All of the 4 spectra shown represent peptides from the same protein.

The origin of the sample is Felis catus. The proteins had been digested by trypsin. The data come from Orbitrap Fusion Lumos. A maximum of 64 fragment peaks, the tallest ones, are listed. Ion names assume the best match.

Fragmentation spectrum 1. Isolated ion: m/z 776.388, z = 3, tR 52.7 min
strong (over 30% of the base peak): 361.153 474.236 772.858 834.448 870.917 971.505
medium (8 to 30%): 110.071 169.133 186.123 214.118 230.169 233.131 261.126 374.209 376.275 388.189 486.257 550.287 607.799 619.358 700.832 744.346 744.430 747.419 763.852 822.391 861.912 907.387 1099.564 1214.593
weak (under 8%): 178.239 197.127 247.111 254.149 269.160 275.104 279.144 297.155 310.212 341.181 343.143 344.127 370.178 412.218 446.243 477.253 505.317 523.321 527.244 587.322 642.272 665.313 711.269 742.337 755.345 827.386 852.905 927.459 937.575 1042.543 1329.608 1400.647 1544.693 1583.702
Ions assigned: y(1) +K(tmt) 376.275; y(2) +E 505.317; y(3) +N 619.358; y(4) +Q 747.419; y(4)++ 374.209; y(5) +S 834.448; y(6) +H 971.505; y(6)++ 486.257; y(7) +A 1042.543; y(8) +G 1099.564; y(8)++ 550.287; y(9) +D 1214.593; y(9)++ 607.799; y(10) +D 1329.608; y(10)++ 665.313; y(11) +A 1400.647; y(11)++ 700.832; y(12)++ +S 744.346; y(13)++ +G 772.858; y(14)++ +V 822.391; y(15)++ +P 870.917; y(16)++ +L 927.459; b(2) +NV 214.118; b(3) +M(ox) 361.153; b(4) +L 474.236; b(5) +L 587.322; y(6)-H2O++ 477.253; y(13)-H2O++ 763.852; y(15)-H2O++ 861.912; b(3)-CH4SO 297.155; b(3)-H2O 343.143; b(3)-NH3 344.127; b(5)-CH4SO 523.321; a(2) 186.123; a(4) 446.243; int(PV-CO) 169.133; int(PV) 197.127; int(M(ox)L-CO) 233.131; int(VM(ox)) 247.111; int(PVG) 254.149; int(M(ox)L) 261.126; int(LPV) 310.212; int(PVGS) 341.181; int(PVGSA) 412.218; int(PVGSAD) 527.244; imm. H 110.071; intact tag 230.169
Putative peptide: NVM(ox)LLPVGSADDGAHSQNEK(tmt)
Chance of being right: 0.99

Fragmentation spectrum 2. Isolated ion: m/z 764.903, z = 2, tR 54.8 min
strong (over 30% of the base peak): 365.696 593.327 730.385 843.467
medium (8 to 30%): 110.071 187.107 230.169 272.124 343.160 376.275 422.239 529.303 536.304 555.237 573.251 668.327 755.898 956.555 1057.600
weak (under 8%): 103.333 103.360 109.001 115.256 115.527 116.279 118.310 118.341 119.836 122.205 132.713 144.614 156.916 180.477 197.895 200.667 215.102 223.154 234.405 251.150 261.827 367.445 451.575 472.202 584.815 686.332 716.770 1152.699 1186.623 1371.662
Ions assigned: y(1) +K(tmt) 376.275; y(2) +C(cam) 536.304; y(3) +G 593.327; y(4) +H 730.385; y(5) +L 843.467; y(6) +L 956.555; y(7) +T 1057.600; y(7)++ 529.303; b(2) +DV 215.102; b(3) +G 272.124; b(4) +A 343.160; b(5) +E 472.202; b(6) +T 573.251; b(7) +L 686.332; y(8)-H2O++ 584.815; b(6)-H2O 555.237; b(7)-H2O 668.327; a(2) 187.107; precursor-H2O++ 755.898; int(LH-CO) 223.154; int(LH) 251.150; imm. H 110.071; intact tag 230.169
Putative peptide: DVGAETLLHGC(cam)K(tmt)
Chance of being right: 0.99

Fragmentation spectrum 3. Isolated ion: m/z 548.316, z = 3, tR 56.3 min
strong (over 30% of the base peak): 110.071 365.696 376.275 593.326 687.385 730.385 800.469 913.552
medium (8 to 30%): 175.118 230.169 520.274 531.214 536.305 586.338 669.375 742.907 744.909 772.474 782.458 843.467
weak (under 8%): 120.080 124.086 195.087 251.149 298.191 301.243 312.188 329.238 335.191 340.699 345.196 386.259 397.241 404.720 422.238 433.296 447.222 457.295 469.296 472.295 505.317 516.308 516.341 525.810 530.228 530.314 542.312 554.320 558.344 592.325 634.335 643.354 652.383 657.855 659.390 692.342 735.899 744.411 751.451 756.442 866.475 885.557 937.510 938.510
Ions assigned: y(1) +K(tmt) 376.275; y(2) +C(cam) 536.305; y(3) +G 593.326; y(4) +H 730.385; y(4)++ 365.696; y(5) +L 843.467; y(5)++ 422.238; y(10)++ 657.855; b(1) +(tmt)-V 329.238; b(2) +G 386.259; b(3) +A 457.295; b(4) +E 586.338; b(5) +T 687.385; b(6) +L 800.469; b(7) +L 913.552; b(8)++ +H 525.810; b(9)++ +G 554.320; b(10)++ +C(cam) 634.335; b(5)-H2O 669.375; b(6)-H2O 782.458; a(1) 301.243; a(4) 558.344; a(5) 659.390; a(6) 772.474; a(7) 885.557; precursor-H2O+++ 542.312; int(HG) 195.087; int(LH) 251.149; imm. H 110.071; intact tag 230.169
Putative peptide: (tmt)-VGAETLLHGC(cam)K(tmt)
Chance of being right: 0.99

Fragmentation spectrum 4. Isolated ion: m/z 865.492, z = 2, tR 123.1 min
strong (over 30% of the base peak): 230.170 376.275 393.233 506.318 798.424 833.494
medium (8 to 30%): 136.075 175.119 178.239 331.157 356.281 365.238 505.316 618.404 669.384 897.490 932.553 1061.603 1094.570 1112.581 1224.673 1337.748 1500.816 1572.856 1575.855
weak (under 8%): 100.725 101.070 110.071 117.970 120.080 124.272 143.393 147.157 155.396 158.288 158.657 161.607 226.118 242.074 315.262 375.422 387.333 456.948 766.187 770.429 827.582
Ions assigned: y(1) +K(tmt) 376.275; y(2) +E 505.316; y(3) +L 618.404; y(5) +SQ 833.494; y(6) +V 932.553; y(7) +E 1061.603; y(8) +Y 1224.673; y(9) +L 1337.748; b(1) +(tmt)-Y 393.233; b(2) +L 506.318; b(3) +Y 669.384; b(4) +E 798.424; b(5) +V 897.490; b(7) +SQ 1112.581; b(7)-H2O 1094.570; a(1) 365.238; a(4) 770.429; imm. Q 101.070; imm. Y 136.075; intact tag 230.170
Putative peptide: (tmt)-YLYEVSQLEK(tmt)
Chance of being right: 0.99

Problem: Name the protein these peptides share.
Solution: Cytosolic non-specific dipeptidase (CNDP2, A0ABI7X4T6).

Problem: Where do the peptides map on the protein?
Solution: DVGAETLLHGCK (290-301), VGAETLLHGCK (291-301), NVMLLPVGSADDGAHSQNEK (431-450), YLYEVSQLEK (466-475).

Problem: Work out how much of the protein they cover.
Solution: 42 of its 475 residues (9%).